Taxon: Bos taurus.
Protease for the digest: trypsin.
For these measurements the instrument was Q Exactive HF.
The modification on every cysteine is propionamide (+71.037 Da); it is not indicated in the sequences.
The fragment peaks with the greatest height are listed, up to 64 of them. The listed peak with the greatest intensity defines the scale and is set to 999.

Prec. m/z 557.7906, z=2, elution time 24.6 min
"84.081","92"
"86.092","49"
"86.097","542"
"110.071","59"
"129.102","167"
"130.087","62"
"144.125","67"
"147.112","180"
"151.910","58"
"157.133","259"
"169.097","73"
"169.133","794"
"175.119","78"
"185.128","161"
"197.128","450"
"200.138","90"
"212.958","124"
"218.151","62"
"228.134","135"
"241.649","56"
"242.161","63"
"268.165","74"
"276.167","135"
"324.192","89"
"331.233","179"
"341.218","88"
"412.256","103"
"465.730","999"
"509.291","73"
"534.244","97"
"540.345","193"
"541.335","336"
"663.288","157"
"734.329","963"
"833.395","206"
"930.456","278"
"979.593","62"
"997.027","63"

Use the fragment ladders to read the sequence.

The 2+ precursor at m/z 557.7906 corresponds to a neutral mass of 1113.567 Da.

Series: y; read from: C-terminus; start: water plus a proton (19.018):
y1 175.119: +156.101 = R
y2 276.167: +101.048 = T
y4 534.244: +258.077 = tentatively E + E
y5 663.288: +129.044 = E
y6 734.329: +71.041 = A
y7 833.395: +99.066 = V
y8 930.456: +97.061 = P
Beyond the last y ion, up to the whole peptide (MH+): 184.12 = a gap (could be A + L/I, in either order)

Combined: (184.12 Da)PVAE(258.077 Da)TR. These steps give only the mass of each gap.

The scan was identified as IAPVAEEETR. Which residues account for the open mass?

IA weighs 184.121, for the gap of 184.12.
EE weighs 258.085, for the gap of 258.077.
The peptide's calculated mass is 1113.567 Da.

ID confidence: near certain
Interpreted peaks:
y8++ 465.730
y6 734.329
internal PV-CO 169.133
imm(L/I) 86.097
internal PV 197.128
y8 930.456
a2 157.133
y7 833.395
b2 185.128
y5 663.288
y2 276.167
y4 534.244
y1 175.119
internal APV 268.165
internal AP 169.097